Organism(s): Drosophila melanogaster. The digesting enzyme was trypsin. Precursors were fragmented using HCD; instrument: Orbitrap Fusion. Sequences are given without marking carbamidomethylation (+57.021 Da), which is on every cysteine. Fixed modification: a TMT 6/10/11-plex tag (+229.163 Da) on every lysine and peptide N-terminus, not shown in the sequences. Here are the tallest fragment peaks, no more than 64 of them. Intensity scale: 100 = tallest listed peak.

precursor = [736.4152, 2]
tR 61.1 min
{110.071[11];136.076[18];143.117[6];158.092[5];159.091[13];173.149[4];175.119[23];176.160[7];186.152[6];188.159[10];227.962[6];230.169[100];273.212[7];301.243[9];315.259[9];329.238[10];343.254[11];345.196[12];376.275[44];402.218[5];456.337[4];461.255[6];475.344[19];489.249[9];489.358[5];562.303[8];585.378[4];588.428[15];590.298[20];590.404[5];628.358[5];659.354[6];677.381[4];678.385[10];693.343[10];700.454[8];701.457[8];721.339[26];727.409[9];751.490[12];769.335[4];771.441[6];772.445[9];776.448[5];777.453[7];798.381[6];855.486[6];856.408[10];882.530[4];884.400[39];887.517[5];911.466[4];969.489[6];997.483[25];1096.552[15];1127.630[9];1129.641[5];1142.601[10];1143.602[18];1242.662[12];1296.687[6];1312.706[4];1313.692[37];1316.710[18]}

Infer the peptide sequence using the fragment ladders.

With a charge of 2+, the precursor at m/z 736.4152 amounts to 1470.816 Da as a neutral molecule.

Beginning at water plus a proton (19.018), read the y ions from the C-terminus:
y1 376.275: +357.257 = K(+229.16)
y2 475.344: +99.069 = V
y3 588.428: +113.084 = L/I
y4 751.490: +163.062 = Y
y5 882.530: +131.040 = M
y ion 1127.630: +245.100 = perhaps M + N (order unknown)
MH+ - last y ion: 344.19 = D with the terminal +229.16

Starting from a proton (1.007), the b series reads from the N-terminus:
b1 345.196: +344.189 = D with the terminal +229.16
b2 402.218: +57.022 = G
b3 489.249: +87.031 = S
b4 590.298: +101.049 = T
b5 721.339: +131.041 = M
b6 884.400: +163.061 = Y
b7 997.483: +113.083 = L/I
b8 1096.552: +99.069 = V
Mass difference, last b ion to MH+ minus H2O: 357.26 = K(+229.16)

The assignment is DGSTMYLVK, and calculation gives its mass as 1470.816 Da. Telling L from I takes more than these masses.

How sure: 0.99
Peaks accounted for:
136.076  imm(Y)
230.169  whole tag
345.196  b1
376.275  y1
402.218  b2
461.255  a3
475.344  y2
489.249  b3
562.303  a4
588.428  y3
590.298  b4
693.343  a5
721.339  b5
727.409  prec-H2O²⁺
751.490  y4
856.408  a6
882.530  y5
884.400  b6
969.489  a7
997.483  b7
1096.552  b8
1127.630  y8